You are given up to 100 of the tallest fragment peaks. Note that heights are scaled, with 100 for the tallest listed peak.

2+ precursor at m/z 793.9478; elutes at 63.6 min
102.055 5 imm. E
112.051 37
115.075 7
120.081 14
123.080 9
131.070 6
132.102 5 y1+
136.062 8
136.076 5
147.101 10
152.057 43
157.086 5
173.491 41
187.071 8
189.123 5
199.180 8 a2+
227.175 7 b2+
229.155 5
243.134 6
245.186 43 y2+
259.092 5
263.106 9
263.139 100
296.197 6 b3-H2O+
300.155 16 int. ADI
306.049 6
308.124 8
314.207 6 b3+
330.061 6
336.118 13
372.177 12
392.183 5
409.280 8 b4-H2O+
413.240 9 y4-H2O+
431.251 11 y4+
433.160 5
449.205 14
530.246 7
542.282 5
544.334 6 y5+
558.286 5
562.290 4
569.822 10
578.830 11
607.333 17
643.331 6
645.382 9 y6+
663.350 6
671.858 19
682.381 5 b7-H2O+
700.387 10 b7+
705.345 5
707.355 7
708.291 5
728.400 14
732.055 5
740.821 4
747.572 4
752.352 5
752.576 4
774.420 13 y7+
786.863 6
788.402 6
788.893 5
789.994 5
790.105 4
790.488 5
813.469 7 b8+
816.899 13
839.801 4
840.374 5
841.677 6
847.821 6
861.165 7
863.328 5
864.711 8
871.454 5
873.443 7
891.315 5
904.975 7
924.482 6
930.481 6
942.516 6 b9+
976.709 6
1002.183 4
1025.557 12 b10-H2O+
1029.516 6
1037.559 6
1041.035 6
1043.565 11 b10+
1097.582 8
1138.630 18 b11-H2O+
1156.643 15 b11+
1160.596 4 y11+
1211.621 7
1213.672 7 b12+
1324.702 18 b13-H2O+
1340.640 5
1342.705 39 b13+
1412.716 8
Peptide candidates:
#1 ILSISADIETIGEIL | firm
Calculated mass: 1585.8815 Da; Mass error: -0.3 ppm; Explained intensity: 30%; Bonds covered: 11 of 14; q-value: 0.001; Protein match: Heterogeneous nuclear ribonucleoprotein K (HNRNPK, P61978); Location: 87-101; Protein's organism: Homo sapiens; Observed mass: 1585.881 Da; Cleavage: one end was not made by the enzyme; Order not shown by the fragments: S5-D7

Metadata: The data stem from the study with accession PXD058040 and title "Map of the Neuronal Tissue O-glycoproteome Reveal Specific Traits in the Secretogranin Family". Species sampled: Homo sapiens. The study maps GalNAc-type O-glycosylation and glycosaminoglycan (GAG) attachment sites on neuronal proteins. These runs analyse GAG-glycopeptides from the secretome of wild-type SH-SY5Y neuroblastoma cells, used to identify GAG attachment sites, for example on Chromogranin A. Experimental condition: strain: SH-SY5Y; material: conditioned culture medium (secretome); genotype: wild type; medium: serum-free RPMI. The digest was prepared with trypsin. Fragmentation was carried out by HCD, with Orbitrap Fusion as the instrument.